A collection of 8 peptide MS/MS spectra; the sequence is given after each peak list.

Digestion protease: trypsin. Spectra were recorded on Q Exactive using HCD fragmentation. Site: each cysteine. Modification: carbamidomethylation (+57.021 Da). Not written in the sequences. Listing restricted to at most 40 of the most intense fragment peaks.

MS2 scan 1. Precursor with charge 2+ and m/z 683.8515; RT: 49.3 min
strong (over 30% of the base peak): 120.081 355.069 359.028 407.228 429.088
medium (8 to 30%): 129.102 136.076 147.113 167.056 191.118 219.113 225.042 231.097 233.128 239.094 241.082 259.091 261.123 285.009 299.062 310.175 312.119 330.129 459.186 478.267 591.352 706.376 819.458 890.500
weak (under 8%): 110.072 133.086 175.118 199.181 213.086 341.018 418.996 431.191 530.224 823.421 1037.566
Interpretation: EEAFAIDIAPYK - near certain
Explained intensity: 55% | Residues the ladder does not order: none
Peak annotations: 120.081 (imm. F), 129.102 (y1-H2O+), 136.076 (imm. Y), 147.113 (y1+), 191.118 (internal-AF-CO), 219.113 (internal-AF), 231.097 (a2+), 233.128 (internal-PY-CO), 241.082 (b2-H2O+), 259.091 (b2+), 261.123 (internal-PY), 310.175 (y2+), 312.119 (b3-H2O+), 330.129 (b3+), 407.228 (y3+), 459.186 (b4-H2O+), 478.267 (y4+), 530.224 (b5-H2O+), 591.352 (y5+), 706.376 (y6+), 819.458 (y7+), 890.500 (y8+), 1037.566 (y9+)

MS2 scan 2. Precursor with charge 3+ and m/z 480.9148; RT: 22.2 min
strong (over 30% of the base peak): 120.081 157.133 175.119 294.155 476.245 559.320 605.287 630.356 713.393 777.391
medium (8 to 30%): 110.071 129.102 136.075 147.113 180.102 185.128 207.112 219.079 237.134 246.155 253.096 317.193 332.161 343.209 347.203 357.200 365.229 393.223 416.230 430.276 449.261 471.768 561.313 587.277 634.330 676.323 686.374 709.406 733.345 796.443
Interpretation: VGHVPAFGAEETAR - near certain
Explained intensity: 45% | Residues the ladder does not order: V1-H3, P5-A6
Peak annotations: 110.071 (imm. H), 120.081 (imm. F), 129.102 (a2+), 175.119 (y1+), 237.134 (internal-HV), 246.155 (y2+), 294.155 (b3+), 347.203 (y3+), 365.229 (a4+), 393.223 (b4+), 476.245 (y4+), 561.313 (b6+), 587.277 (y5-H2O+), 605.287 (y5+), 676.323 (y6+), 733.345 (y7+)

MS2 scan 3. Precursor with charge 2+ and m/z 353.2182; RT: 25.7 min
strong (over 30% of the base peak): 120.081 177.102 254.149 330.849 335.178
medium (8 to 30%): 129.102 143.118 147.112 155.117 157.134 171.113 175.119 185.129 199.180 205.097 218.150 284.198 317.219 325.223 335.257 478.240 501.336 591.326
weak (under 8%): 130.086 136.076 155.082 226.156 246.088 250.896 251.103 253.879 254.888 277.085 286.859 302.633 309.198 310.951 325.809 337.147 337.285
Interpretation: GFAIVAK - very likely
Explained intensity: 31% | Residues the ladder does not order: G1-F2, A3-I4
Peak annotations: 120.081 (imm. F), 129.102 (y1-H2O+), 130.086 (y1-NH3+), 147.112 (y1+), 177.102 (a2+), 205.097 (b2+), 218.150 (y2+), 284.198 (internal-AIV), 317.219 (y3+), 501.336 (y5+)

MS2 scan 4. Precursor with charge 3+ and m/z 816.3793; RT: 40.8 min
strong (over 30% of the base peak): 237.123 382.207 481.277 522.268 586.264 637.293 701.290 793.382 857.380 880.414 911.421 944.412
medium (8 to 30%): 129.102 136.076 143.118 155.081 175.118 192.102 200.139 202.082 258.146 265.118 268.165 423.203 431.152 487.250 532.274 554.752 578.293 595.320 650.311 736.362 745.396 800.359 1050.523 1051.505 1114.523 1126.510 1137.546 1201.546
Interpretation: YTPGLNVNSNDASGLSGVDYTM(ox)R - near certain
Explained intensity: 83% | Residues the ladder does not order: Y1-T2, P3-L5, N6-A12, G14-L15, T21-M22
Peak annotations: 136.076 (imm. Y), 155.081 (internal-PG), 175.118 (y1+), 202.082 (internal-NS), 237.123 (a2+), 258.146 (internal-SGL), 265.118 (b2+), 268.165 (internal-PGL), 382.207 (internal-PGLN), 423.203 (y3+), 431.152 (internal-NSND), 481.277 (internal-PGLNV), 522.268 (y4-CH4SO+), 532.274 (b5+), 586.264 (y4+), 595.320 (internal-PGLNVN), 637.293 (y5-CH4SO+), 701.290 (y5+), 736.362 (y6-CH4SO+), 793.382 (y7-CH4SO+), 800.359 (y6+), 857.380 (y7+), 880.414 (y8-CH4SO+), 944.412 (y8+), 1050.523 (y10-CH4SO+), 1114.523 (y10+), 1137.546 (y11-CH4SO+), 1201.546 (y11+)

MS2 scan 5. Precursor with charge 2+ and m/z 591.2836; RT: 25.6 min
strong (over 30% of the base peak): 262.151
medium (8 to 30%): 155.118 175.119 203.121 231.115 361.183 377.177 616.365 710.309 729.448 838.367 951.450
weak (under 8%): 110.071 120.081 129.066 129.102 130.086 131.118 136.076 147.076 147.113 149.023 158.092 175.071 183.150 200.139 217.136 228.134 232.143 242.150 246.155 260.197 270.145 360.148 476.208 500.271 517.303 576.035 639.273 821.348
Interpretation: VMLQAYDEGR - near certain
Explained intensity: 32% | Residues the ladder does not order: V1-M2
Peak annotations: 136.076 (imm. Y), 158.092 (y1-NH3+), 175.119 (y1+), 203.121 (a2+), 231.115 (b2+), 232.143 (y2+), 361.183 (y3+), 476.208 (y4+), 639.273 (y5+), 710.309 (y6+), 821.348 (y7-NH3+), 838.367 (y7+), 951.450 (y8+)

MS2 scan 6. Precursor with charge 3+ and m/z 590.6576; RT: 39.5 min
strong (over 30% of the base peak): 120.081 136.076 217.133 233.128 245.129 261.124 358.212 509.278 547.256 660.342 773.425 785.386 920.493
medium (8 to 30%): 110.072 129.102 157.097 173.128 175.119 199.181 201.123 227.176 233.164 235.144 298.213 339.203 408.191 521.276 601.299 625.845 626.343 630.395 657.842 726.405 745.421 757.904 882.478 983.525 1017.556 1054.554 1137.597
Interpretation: VGVTVLM(ox)ATHDTGLIAR - near certain
Explained intensity: 20% | Residues the ladder does not order: V1-G2, T4-V5, T12-A16
Peak annotations: 110.072 (imm. H), 129.102 (a2+), 157.097 (b2+), 175.119 (y1+), 339.203 (b4-H2O+), 601.299 (y11++), 625.845 (y12-CH4SO++), 626.343 (y12-CH4SO++ 13C), 630.395 (y6+), 657.842 (y12++), 745.421 (y7+), 757.904 (y14++), 882.478 (y8+), 983.525 (y9+), 1054.554 (y10+), 1137.597 (y11-CH4SO+)

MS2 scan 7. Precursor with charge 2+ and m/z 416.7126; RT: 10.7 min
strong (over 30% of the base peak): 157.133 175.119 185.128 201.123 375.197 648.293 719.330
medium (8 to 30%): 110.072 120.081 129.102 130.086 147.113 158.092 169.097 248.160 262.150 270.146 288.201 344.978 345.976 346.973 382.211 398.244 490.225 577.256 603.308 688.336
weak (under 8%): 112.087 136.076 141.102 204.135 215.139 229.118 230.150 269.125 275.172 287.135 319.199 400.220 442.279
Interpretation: IAASDAER - near certain
Explained intensity: 54% | Residues the ladder does not order: A6-E7
Peak annotations: 112.087 (imm. R-NH3), 157.133 (a2+), 158.092 (y1-NH3+), 175.119 (y1+), 185.128 (b2+), 287.135 (y2-NH3+), 375.197 (y3+), 490.225 (y4+), 577.256 (y5+), 648.293 (y6+), 719.330 (y7+)

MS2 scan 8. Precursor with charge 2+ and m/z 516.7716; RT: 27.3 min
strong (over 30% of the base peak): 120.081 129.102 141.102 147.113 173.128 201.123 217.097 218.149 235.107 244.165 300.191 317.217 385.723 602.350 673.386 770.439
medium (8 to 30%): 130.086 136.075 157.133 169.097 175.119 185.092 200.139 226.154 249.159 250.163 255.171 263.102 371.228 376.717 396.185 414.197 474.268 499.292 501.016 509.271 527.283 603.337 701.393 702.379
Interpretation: FDPASGTLPK - near certain
Explained intensity: 46% | Residues the ladder does not order: F1-D2, S5-L8
Peak annotations: 120.081 (imm. F), 129.102 (y1-H2O+), 130.086 (y1-NH3+), 147.113 (y1+), 226.154 (y2-H2O+), 235.107 (a2+), 244.165 (y2+), 249.159 (y5-H2O++), 263.102 (b2+), 376.717 (y8-H2O++), 385.723 (y8++), 414.197 (internal-PASGT), 527.283 (internal-PASGTL), 602.350 (y6+), 673.386 (y7+), 770.439 (y8+)